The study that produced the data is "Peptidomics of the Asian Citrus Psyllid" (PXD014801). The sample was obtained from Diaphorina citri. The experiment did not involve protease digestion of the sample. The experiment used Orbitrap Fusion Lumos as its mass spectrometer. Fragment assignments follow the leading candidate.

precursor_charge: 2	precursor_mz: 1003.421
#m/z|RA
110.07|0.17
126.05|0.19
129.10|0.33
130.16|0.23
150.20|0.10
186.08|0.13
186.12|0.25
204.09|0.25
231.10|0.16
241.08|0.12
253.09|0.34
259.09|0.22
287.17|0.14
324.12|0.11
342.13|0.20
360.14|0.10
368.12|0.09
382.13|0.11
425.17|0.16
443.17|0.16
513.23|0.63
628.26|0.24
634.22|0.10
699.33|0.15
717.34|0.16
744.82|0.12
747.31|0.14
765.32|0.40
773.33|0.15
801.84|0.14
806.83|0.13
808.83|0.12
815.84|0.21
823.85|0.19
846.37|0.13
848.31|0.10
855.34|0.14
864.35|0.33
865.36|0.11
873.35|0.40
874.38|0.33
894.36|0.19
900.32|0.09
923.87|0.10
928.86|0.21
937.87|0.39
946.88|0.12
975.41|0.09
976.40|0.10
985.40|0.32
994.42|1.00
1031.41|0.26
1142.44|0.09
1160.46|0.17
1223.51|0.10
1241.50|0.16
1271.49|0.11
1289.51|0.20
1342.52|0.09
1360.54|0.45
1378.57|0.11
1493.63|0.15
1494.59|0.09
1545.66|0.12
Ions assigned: 513.23 [y4]; 628.26 [y5 +D]; 765.32 [y6 +H]; 894.36 [y7 +E]; 1031.41 [y8 +H]; 1160.46 [y9 +E]; 1289.51 [y10 +E]; 1360.54 [y11 +A]; 744.82 [y12++ +K]; 1545.66 [y13 +G]; 773.33 [y13++]; 823.85 [y14++ +T]; 874.38 [y15++ +T]; 259.09 [b2 +EE]; 360.14 [b3 +T]; 717.34 [b7]; 846.37 [b8 +E]; 975.41 [b9 +E]; 1241.50 [b11 +HE]; 1378.57 [b12 +H]; 1493.63 [b13 +D]; 747.31 [b13++]; 815.84 [b14++ +H]; 873.35 [b15++ +D]; 937.87 [b16++ +E]; 1142.44 [y9-H2O]; 1271.49 [y10-H2O]; 1342.52 [y11-H2O]; 865.36 [y15-H2O++]; 241.08 [b2-H2O]; 342.13 [b3-H2O]; 443.17 [b4-H2O]; 699.33 [b7-H2O]; 1223.51 [b11-H2O]; 806.83 [b14-H2O++]; 864.35 [b15-H2O++]; 928.86 [b16-H2O++]; 231.10 [a2]; 994.42 [prec-H2O++]; 186.12 [int. GK]; 253.09 [int. HD]; 287.17 [int. TGK]; 368.12 [int. DHD]; 382.13 [int. EHD]; 110.07 [Imm-H]
Call: EETTGKAEEHEHDHDEL
Match confidence: secure, 99%
Modifications: none | Molecular formula: C81H120N24O36 | Monoisotopic mass: 2004.8297 Da | Backbone bonds with an ion: 15 of 16 | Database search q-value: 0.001 | Precursor neutral mass: 2004.827 Da | Stretches of unproven order: none